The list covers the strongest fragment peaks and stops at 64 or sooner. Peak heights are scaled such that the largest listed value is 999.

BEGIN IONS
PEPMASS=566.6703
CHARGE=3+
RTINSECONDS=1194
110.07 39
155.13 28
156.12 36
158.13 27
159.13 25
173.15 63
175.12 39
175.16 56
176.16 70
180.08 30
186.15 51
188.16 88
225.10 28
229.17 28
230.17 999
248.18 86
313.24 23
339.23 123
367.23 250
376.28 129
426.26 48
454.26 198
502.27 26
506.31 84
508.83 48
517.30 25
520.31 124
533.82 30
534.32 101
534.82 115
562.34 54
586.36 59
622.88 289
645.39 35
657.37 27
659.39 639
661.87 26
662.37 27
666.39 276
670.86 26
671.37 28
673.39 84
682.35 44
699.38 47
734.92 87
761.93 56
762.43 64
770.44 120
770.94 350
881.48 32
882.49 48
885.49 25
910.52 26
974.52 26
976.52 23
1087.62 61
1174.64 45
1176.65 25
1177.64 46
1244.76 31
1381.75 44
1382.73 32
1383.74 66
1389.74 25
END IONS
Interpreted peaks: immonium H = 110.07, cleaved tag = 230.17, a1 = 339.23, b1 = 367.23, y1 = 376.28, a2 = 426.26, b2 = 454.26, y5²⁺ = 508.83, b5²⁺ = 520.31, y3 = 562.34, internal-PMK(+229.16) = 586.36, y7²⁺ = 622.88, y4 = 659.39, b8²⁺ = 661.87, b8²⁺ isotope = 662.37, y8²⁺ = 666.39, internal-SPMK(+229.16) = 673.39, b4 = 682.35, b7-NH3 = 1176.65
Suggested sequence: (+229.16)-HSPMK(+229.16)PGEK(+229.16) - secure, 99%
Modified residues: a TMT 6/10/11-plex tag on the N-terminus, a TMT 6/10/11-plex tag on K5 and a TMT 6/10/11-plex tag on K9 | Calculated monoisotopic mass: 1696.9903 Da | Bonds covered: 6 of 8 | From protein: DNA ligase 3 (Lig3, P97386) | Protein's organism: Mus musculus | Measured neutral mass: 1696.989 Da | Residues whose order the peaks leave open: P3-M4, G7-E8

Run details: The study's record names Homo sapiens and Mus musculus. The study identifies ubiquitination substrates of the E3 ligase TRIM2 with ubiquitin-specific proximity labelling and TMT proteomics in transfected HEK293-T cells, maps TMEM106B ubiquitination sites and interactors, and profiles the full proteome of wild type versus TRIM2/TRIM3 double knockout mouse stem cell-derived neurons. Digestion was done with trypsin. For these spectra the fragmentation method was HCD.